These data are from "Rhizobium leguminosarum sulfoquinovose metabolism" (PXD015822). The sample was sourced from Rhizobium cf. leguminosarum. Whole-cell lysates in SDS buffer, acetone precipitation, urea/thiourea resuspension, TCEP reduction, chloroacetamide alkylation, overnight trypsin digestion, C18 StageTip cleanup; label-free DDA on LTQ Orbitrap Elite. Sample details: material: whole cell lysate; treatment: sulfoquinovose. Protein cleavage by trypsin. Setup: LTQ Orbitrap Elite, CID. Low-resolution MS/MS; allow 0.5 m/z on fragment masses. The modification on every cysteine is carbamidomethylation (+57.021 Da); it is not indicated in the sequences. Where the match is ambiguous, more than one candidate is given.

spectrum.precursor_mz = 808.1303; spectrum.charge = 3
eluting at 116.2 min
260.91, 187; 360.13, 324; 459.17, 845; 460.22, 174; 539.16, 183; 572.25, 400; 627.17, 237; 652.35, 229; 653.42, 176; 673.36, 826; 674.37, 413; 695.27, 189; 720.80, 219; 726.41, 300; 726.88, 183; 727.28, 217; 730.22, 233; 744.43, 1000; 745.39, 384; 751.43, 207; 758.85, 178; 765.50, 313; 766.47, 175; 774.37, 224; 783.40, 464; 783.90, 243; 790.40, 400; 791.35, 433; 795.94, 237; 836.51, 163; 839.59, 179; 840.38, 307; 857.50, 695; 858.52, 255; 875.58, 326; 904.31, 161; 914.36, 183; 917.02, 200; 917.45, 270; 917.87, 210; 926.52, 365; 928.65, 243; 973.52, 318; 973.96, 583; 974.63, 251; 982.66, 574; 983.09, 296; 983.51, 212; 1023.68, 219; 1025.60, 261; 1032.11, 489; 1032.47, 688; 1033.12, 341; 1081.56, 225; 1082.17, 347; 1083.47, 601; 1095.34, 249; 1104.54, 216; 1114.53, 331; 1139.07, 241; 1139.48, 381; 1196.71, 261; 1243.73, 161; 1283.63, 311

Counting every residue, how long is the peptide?
The peptide is 23 residues long.

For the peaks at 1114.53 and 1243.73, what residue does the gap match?
They sit 129.20 apart, and that matches glutamate (E) (residue mass 129.04).

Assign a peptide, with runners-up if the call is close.
#1 SKPLLIIAEDVEGEALATLVVNK (prob. 0.99)

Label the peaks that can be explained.
y7 at 744.43, y4 at 459.17, y6 at 673.36, y8 at 857.50, b20²⁺ at 1032.47, b19²⁺ at 982.66, b15²⁺ at 783.40, y6 13C at 674.37, y5 at 572.25, y7 13C at 745.39, y11 at 1114.53, b17²⁺ at 875.58, y3 at 360.13, b19-H2O²⁺ at 973.52, b7 at 765.50, b16²⁺ at 840.38, y8 13C at 858.52, y9 at 928.65, b22²⁺ at 1139.07, b6 at 652.35, b21²⁺ at 1081.56, b15-H2O²⁺ at 774.37, y21²⁺ at 1104.54, b18-H2O²⁺ at 917.02, b5 at 539.16, b7 13C at 766.47, y4 13C at 460.22, b8 at 836.51, y12 at 1243.73

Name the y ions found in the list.
y3, y4, y5, y6, y7, y8, y9, y11, y12 and y21.